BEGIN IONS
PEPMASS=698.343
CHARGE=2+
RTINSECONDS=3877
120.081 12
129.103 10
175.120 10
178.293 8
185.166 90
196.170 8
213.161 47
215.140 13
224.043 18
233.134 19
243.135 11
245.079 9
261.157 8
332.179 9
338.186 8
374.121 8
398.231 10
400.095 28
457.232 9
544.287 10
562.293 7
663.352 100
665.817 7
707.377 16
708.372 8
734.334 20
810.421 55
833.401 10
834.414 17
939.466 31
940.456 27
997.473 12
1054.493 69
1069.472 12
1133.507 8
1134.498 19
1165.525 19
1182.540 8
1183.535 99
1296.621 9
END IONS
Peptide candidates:
1. VLEDEFPEVYR [confident]
Modifications: none | Calculated monoisotopic mass: 1394.6718 Da | Explained intensity: 68% | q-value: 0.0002 | Organism: Homo sapiens | Measured neutral mass: 1394.671 Da | Order not fixed by the main ion series: P7-V9
Ions assigned: F immonium (120.081) | y1 (175.120) | a2 (185.166) | b2 (213.161) | internal LE-CO (215.140) | internal LE (243.135) | internal ED (245.079) | y5^2+ (332.179) | y2 (338.186) | internal EDE (374.121) | b4 (457.232) | y5 (663.352) | y6 (810.421) | y7 (939.466) | y8 (1054.493) | y9-H2O (1165.525) | y9 (1183.535) | y10 (1296.621)

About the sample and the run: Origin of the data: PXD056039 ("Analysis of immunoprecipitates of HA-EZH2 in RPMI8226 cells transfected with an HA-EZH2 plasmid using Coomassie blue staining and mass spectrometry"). Sample organism: Homo sapiens. Sample conditions: strain: RPMI8226; material: myeloma cell line immunoprecipitate; genotype: transfected with HA-EZH2 plasmid; treatment: anti-HA immunoprecipitation (bait HA-EZH2); extract: anti-HA immunoprecipitate, SDS-PAGE gel band, trypsin digest. Digested with trypsin. Instrument: LTQ Orbitrap, HCD.